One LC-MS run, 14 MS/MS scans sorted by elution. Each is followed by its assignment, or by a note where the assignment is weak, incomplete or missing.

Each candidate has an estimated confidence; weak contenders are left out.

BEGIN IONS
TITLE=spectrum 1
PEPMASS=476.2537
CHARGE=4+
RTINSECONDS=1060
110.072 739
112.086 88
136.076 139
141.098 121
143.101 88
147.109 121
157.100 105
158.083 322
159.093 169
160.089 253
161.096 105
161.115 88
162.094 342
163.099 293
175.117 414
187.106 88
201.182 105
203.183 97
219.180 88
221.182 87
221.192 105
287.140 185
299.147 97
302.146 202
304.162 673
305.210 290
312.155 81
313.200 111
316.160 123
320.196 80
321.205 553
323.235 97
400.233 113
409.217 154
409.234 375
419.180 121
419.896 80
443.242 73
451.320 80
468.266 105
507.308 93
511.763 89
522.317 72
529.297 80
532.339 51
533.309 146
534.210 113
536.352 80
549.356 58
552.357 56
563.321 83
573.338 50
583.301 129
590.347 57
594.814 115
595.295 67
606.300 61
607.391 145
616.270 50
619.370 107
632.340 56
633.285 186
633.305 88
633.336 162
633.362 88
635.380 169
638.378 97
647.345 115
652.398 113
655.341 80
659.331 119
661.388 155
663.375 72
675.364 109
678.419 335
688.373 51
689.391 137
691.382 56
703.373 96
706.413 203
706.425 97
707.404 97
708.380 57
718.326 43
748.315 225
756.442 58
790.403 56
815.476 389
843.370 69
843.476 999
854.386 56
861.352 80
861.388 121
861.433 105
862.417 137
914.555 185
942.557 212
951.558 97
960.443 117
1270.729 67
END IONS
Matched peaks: no assignments
Proposed peptide: unknown

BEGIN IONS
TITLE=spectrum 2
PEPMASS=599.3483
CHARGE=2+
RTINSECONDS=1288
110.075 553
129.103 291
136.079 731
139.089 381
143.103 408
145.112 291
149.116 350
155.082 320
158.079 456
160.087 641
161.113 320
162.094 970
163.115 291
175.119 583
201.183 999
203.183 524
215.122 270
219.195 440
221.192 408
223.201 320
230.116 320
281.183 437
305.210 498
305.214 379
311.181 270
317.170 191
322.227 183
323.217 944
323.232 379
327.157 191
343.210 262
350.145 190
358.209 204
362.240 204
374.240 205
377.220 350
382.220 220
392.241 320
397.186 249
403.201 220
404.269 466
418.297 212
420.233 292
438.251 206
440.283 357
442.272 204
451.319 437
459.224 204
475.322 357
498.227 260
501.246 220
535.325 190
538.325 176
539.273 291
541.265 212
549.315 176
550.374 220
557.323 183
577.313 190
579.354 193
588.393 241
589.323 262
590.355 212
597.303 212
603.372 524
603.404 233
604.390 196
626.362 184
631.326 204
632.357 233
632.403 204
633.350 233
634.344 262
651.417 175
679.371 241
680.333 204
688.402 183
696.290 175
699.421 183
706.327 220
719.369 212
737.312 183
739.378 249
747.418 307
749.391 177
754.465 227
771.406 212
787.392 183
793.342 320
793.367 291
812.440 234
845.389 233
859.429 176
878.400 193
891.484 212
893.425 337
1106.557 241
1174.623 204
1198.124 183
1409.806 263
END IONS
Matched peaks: no assignments
Proposed peptide: none found

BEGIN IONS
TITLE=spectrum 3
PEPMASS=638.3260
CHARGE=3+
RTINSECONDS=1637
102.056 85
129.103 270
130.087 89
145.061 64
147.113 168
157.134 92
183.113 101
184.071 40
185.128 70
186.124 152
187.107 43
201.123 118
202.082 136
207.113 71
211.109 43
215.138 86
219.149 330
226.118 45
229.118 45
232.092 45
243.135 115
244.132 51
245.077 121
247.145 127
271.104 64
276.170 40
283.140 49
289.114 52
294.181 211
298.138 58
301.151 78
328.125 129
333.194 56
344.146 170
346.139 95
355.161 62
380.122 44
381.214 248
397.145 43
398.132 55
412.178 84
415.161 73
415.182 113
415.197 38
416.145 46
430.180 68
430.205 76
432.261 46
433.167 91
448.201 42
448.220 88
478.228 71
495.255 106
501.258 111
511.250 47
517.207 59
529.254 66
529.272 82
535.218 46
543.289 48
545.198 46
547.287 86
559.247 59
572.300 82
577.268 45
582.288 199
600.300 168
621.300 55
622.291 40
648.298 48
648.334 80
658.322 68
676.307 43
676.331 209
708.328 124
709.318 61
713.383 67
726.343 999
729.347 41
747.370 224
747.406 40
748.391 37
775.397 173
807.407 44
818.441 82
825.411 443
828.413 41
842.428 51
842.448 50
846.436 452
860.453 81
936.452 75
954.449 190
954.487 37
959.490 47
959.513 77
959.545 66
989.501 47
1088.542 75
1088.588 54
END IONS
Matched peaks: no assignments
Proposed peptide: unassigned

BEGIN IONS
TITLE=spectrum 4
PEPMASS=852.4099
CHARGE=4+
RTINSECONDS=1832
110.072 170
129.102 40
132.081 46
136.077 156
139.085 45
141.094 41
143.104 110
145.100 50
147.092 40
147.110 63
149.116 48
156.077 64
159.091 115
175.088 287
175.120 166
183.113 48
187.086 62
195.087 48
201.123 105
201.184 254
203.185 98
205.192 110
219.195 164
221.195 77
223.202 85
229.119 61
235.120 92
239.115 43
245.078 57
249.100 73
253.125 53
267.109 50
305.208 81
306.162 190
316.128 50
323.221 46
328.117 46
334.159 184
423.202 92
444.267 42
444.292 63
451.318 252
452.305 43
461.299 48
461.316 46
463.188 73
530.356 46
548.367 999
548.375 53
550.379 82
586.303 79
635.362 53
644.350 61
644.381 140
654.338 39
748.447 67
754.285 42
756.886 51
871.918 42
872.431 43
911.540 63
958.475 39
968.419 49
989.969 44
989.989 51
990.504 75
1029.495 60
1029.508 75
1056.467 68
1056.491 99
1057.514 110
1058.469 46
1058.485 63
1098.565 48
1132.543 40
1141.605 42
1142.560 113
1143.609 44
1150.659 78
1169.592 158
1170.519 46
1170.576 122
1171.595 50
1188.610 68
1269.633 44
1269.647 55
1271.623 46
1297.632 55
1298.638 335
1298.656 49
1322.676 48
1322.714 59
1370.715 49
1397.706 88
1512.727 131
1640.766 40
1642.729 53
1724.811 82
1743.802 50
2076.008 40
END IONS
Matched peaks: no assignments
Proposed peptide: no peptide assigned

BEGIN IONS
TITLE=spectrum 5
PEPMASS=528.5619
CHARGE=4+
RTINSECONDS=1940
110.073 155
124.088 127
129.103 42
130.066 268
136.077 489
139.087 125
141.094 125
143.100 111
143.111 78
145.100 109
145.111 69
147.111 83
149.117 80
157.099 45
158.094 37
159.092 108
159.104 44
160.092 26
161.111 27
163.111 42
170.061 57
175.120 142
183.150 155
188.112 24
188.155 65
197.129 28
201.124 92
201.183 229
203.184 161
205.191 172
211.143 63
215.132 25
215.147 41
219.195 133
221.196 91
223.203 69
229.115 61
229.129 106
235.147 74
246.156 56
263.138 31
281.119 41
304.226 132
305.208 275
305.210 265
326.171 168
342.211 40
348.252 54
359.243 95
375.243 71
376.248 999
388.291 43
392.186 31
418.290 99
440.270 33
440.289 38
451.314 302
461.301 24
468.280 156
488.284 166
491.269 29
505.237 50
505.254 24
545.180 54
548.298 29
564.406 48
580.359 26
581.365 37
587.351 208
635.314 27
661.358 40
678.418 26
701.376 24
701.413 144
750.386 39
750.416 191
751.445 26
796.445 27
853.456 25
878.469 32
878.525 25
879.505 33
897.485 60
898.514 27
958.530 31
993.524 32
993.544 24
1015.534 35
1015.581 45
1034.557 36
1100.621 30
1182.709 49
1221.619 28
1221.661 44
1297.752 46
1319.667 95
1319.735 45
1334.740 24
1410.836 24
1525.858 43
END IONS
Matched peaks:
ion	m/z
y1	175.12
y2	246.16
y3	359.24
y4	488.28
y5	587.35
y6	750.42
y7	1182.71
y8	1297.75
y9	1410.84
y10	1525.86
b1	376.25
b4	701.41
y1-NH3	158.09
y2-NH3	229.13
y3-NH3	342.21
a1	348.25
internal PLD	326.17
Imm-Y	136.08
Proposed peptide: [iTRAQ8plex]-APLDLDK[iTRAQ8plex]YVEIAR
How sure: near certain
PTMs: an iTRAQ 8-plex tag on the N-terminus and an iTRAQ 8-plex tag on K7 | Formula: C82[13C]14H159N23[15N]2O27 | Order not fixed by the main ion series: P2-L3

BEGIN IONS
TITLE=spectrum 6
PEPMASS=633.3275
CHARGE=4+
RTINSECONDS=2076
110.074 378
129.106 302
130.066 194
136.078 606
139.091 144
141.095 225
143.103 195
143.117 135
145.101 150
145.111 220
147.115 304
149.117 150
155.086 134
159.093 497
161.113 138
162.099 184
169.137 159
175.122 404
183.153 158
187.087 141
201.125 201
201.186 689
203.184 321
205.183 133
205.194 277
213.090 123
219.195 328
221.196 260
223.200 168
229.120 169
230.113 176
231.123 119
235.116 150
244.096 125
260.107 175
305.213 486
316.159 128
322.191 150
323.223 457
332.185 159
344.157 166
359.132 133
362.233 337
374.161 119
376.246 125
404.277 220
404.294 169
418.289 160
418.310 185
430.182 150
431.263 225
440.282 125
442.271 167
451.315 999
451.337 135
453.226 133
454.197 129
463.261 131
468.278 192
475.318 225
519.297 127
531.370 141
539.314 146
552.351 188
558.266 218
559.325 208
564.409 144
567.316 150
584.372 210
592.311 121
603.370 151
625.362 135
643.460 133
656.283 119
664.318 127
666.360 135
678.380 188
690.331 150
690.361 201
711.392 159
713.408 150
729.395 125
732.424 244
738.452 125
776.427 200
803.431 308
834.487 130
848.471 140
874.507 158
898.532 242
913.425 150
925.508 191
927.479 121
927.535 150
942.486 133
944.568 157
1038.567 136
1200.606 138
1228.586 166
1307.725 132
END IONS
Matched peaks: no assignments
Proposed peptide: no reliable match

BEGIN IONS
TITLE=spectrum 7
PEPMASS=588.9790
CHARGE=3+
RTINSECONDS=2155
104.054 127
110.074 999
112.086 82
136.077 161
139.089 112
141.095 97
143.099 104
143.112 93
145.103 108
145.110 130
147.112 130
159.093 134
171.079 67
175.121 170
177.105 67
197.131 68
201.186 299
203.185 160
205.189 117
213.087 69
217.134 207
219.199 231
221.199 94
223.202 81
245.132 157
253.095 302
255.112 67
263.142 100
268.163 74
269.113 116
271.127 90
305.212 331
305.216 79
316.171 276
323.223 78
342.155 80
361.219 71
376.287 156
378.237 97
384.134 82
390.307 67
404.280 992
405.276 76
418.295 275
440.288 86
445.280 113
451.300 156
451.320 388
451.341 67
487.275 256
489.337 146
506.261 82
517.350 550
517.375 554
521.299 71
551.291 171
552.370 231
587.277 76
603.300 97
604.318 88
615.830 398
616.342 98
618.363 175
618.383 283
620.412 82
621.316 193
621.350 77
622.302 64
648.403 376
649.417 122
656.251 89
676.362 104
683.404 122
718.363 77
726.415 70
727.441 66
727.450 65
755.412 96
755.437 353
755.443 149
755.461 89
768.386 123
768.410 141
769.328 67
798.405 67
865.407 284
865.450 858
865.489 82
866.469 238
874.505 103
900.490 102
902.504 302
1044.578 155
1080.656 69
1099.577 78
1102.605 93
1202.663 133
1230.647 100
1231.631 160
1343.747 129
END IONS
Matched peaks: no assignments
Proposed peptide: no reliable match

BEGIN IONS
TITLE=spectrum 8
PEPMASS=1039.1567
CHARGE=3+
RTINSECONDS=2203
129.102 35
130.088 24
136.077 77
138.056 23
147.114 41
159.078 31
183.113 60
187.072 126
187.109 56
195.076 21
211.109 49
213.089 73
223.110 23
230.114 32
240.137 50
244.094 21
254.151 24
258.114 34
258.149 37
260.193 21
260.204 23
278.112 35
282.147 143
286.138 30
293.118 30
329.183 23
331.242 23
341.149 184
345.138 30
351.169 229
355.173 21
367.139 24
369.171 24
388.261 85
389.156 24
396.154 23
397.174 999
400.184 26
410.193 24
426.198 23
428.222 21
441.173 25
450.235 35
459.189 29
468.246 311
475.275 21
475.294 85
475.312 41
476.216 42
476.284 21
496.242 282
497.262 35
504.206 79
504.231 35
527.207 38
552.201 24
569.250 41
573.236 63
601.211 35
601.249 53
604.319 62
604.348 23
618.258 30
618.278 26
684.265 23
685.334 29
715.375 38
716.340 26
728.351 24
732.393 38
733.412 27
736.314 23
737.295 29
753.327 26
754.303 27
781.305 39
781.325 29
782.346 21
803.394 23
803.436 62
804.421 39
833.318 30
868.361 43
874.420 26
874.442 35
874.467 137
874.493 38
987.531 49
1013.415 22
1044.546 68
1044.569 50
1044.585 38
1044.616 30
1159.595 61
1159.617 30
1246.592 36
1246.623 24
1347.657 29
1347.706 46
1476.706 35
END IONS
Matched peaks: no assignments
Proposed peptide: unassigned

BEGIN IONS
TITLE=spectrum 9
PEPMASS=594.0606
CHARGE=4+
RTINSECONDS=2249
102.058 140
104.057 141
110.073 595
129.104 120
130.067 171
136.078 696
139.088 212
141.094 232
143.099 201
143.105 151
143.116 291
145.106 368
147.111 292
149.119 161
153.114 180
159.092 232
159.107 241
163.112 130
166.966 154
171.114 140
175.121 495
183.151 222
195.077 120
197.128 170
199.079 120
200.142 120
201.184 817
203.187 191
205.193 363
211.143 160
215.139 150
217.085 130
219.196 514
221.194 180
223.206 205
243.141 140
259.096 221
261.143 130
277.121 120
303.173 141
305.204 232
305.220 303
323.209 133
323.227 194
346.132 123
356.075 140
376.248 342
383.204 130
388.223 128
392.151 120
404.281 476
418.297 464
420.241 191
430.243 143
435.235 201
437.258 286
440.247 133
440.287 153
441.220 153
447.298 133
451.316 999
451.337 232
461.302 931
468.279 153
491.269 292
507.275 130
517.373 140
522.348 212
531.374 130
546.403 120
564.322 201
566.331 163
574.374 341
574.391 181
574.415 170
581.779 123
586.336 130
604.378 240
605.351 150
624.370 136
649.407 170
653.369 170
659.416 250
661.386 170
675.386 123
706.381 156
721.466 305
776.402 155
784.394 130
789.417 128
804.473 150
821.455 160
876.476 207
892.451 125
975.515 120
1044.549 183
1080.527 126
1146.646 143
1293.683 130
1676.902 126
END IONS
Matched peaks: no assignments
Proposed peptide: unassigned

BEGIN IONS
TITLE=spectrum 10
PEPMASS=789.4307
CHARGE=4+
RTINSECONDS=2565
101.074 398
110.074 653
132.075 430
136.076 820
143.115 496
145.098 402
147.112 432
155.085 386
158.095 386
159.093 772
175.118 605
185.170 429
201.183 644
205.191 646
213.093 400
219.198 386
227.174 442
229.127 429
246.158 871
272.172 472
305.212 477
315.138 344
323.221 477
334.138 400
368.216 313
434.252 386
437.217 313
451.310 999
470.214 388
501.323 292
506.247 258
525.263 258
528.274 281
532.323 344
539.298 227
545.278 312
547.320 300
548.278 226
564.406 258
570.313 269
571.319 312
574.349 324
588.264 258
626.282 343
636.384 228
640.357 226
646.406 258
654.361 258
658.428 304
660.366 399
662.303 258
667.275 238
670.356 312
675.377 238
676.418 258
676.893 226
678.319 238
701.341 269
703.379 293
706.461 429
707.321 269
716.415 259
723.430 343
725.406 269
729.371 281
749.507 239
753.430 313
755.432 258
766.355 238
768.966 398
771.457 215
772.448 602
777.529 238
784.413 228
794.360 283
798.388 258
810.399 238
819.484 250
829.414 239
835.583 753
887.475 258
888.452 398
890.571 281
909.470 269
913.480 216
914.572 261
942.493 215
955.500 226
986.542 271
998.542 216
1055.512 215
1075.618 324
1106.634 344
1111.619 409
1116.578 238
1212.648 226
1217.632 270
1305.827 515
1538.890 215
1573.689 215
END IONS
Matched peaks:
ion	m/z
y1	175.12
y2	272.17
y7	772.45
y8	887.48
y9	986.54
b7	1305.83
b9++	768.97
y1-NH3	158.10
y10-NH3	1116.58
Imm-W	159.09
Proposed peptide: [iTRAQ8plex]-K[iTRAQ8plex]LVIGGEAC[Carbamidomethyl]LWGEFVDATNLTPR
How sure: toss-up

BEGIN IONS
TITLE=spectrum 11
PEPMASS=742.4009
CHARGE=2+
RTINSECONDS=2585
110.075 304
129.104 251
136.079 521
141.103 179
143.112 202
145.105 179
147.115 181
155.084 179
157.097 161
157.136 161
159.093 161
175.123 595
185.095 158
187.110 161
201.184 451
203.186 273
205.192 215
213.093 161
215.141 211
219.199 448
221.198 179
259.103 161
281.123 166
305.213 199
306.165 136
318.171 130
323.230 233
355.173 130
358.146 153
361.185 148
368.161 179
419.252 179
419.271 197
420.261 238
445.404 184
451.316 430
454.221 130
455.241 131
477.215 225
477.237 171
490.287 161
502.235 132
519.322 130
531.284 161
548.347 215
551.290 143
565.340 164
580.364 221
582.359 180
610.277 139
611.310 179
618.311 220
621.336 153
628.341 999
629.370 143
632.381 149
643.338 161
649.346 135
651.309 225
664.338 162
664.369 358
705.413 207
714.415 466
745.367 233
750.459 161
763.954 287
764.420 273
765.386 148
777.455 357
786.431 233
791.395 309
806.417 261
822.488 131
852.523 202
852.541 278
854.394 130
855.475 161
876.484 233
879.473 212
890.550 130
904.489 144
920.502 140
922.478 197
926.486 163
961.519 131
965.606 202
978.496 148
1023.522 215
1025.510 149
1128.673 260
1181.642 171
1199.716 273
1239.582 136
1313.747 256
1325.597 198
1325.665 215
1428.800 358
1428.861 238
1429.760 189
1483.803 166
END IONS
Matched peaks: no assignments
Proposed peptide: none found

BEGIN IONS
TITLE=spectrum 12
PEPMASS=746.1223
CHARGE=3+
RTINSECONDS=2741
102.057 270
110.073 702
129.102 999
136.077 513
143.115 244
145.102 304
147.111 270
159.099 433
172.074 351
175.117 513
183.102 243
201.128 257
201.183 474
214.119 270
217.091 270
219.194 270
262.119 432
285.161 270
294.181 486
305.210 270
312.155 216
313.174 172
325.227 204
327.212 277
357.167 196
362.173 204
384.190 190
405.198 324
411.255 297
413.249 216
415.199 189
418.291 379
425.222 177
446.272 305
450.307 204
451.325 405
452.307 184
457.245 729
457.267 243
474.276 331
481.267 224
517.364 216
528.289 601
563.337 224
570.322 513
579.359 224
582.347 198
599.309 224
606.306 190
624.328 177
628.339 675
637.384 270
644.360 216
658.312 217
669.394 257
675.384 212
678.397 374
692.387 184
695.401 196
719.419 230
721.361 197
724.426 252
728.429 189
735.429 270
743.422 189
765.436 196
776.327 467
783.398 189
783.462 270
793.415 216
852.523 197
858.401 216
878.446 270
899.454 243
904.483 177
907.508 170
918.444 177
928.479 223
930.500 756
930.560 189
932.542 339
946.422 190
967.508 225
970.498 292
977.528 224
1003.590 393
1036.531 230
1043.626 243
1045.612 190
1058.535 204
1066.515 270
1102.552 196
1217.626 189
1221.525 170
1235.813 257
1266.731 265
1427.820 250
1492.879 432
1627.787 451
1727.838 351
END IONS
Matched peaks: no assignments
Proposed peptide: no reliable match

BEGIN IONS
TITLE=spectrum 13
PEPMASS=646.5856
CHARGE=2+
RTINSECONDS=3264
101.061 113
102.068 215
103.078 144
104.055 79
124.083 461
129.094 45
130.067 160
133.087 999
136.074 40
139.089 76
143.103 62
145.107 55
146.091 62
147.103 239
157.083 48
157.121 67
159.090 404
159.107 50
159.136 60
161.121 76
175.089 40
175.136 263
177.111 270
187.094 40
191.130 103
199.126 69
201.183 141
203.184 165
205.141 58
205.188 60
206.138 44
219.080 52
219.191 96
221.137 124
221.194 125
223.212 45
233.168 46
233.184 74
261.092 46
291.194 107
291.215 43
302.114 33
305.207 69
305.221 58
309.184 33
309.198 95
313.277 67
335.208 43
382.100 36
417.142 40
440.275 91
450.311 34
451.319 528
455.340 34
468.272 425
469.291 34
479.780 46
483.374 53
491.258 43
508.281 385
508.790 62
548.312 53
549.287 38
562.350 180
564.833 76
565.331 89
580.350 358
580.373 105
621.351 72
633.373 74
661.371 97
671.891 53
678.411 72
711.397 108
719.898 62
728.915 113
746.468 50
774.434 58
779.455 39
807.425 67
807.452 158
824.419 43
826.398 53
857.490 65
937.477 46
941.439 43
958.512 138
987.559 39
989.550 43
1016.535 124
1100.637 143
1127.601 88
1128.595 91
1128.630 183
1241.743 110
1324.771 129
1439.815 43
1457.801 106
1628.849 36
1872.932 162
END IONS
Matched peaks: no assignments
Proposed peptide: not identified

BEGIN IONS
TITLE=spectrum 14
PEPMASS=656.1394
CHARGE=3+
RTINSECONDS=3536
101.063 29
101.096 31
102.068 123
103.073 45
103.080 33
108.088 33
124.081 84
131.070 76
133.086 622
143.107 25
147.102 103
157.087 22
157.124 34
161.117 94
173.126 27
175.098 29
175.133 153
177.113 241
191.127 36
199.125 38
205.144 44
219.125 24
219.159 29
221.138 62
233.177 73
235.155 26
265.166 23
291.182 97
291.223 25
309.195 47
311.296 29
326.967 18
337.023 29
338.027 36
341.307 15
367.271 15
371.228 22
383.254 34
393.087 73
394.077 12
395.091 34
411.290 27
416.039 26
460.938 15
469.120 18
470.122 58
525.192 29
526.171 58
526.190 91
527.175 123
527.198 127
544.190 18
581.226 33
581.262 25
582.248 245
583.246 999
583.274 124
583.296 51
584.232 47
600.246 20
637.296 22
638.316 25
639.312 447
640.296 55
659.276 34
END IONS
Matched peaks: no assignments
Proposed peptide: no peptide assigned

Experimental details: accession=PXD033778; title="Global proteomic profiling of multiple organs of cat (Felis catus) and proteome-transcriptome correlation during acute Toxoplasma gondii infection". Species: Felis catus. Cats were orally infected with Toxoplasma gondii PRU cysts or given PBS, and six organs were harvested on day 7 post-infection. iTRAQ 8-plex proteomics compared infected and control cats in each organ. Sample conditions: time: 7 days post-infection. Digestion enzyme: trypsin. The spectra were recorded on TripleTOF 5600.